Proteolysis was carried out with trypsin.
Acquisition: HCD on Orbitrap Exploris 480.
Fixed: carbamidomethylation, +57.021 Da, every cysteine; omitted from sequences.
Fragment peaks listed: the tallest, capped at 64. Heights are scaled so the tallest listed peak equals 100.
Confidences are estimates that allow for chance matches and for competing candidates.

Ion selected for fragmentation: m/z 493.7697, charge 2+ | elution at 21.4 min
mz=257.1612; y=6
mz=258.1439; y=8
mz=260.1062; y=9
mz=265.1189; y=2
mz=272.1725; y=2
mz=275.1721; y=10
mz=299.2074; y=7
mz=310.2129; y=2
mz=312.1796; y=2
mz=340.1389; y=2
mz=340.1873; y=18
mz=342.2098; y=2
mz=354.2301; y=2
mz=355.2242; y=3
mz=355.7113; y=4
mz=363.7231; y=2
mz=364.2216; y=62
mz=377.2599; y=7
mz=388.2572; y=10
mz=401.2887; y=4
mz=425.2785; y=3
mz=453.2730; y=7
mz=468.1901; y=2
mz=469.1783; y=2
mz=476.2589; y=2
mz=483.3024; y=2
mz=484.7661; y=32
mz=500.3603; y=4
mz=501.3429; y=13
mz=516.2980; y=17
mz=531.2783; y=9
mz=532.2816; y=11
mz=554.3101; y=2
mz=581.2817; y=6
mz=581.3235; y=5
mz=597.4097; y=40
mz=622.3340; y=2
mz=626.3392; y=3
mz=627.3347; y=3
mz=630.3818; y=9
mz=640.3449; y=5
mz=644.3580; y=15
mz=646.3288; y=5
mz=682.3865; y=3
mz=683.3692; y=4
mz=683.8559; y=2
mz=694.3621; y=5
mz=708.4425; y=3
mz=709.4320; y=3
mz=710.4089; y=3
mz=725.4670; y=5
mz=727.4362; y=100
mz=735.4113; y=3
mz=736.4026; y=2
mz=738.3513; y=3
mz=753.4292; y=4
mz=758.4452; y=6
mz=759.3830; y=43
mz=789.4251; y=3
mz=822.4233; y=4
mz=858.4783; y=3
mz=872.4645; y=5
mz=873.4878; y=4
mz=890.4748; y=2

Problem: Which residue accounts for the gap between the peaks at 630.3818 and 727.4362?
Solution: Here the gap is 97.0544, a match for proline (P) with its residue mass of 97.0528.

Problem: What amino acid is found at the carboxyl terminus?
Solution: Lysine, written K.

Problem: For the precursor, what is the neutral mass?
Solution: (m/z − 1.00728) × 2 = 985.525 Da.

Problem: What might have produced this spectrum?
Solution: {"QMPELLQK": "99%"}

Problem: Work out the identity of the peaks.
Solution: {"y6+": 727.44, "y6++": 364.22, "precursor-H2O++": 484.77, "internal-PEL": 340.19, "y4+": 501.34, "y3+": 388.26, "y2+": 275.17, "y5+": 630.38, "b2+": 260.11, "y2-NH3+": 258.14, "internal-PELL": 453.27, "y2-H2O+": 257.16, "b5-H2O+": 581.28, "b6-H2O+": 694.36, "b7-H2O+": 822.42, "y6-NH3++": 355.71, "y6-NH3+": 710.41, "y6-H2O+": 709.43, "y7+": 858.48, "b4-NH3+": 469.18, "b4-H2O+": 468.19}
Likely also present: AQKPQSLQPVLLR, charge 3, m/z 493.30; its peaks: y3+ 401.29, y4+ 500.36, y5+ 597.41, b6+ 640.34, y6+ 725.47, b7+ 753.43